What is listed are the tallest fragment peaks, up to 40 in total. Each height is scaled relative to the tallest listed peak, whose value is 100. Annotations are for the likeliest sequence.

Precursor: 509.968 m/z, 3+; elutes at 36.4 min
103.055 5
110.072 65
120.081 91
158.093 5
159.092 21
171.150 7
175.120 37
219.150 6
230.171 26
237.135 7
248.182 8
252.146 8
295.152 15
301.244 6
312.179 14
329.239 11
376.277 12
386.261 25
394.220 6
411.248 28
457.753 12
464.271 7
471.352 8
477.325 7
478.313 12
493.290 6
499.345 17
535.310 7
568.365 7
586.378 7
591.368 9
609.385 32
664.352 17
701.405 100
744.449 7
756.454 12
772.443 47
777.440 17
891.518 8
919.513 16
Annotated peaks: y1 +R = 175.120; y2 +H = 312.179; y3 +V = 411.248; y5 +VV = 609.385; y6 +F = 756.454; b1 +[TMT6plex]-V = 329.239; b2 +G = 386.261; b3 +L = 499.345; b4 +S = 586.378; b5 +D = 701.405; b6 +A = 772.443; b7 +F = 919.513; y1-NH3 = 158.093; y2-NH3 = 295.152; y3-NH3 = 394.220; y4-NH3 = 493.290; b4-H2O = 568.365; a1 = 301.244; a3 = 471.352; a6 = 744.449; a7 = 891.518; int VH = 237.135; imm(H) = 110.072; imm(F) = 120.081; cleaved tag = 230.171
Best candidate: [TMT6plex]-VGLSDAFVVVHR
Estimated confidence: very high
Other candidates: nothing close
Chemical formula: C67[13C]4H115N18[15N]O18 | Intensity explained: 80% | Bonds covered: 10 of 11 | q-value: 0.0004 | From protein: Plexin domain-containing protein 2 (PLXDC2, Q6UX71) | Location: 278-289 | Precursor neutral mass: 1526.882 Da | Stretches of unproven order: none

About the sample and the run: Biological source: Homo sapiens. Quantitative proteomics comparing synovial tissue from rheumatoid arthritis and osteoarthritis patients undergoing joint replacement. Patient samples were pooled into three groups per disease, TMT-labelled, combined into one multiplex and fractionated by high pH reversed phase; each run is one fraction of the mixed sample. The sample: run type: fraction series; material: synovial tissue; mixed groups: rheumatoid arthritis pools and osteoarthritis pools; extract: high pH reversed-phase peptide fraction. Proteins were cut into peptides with trypsin. Peptides were fragmented with HCD and the spectra were recorded on Q Exactive.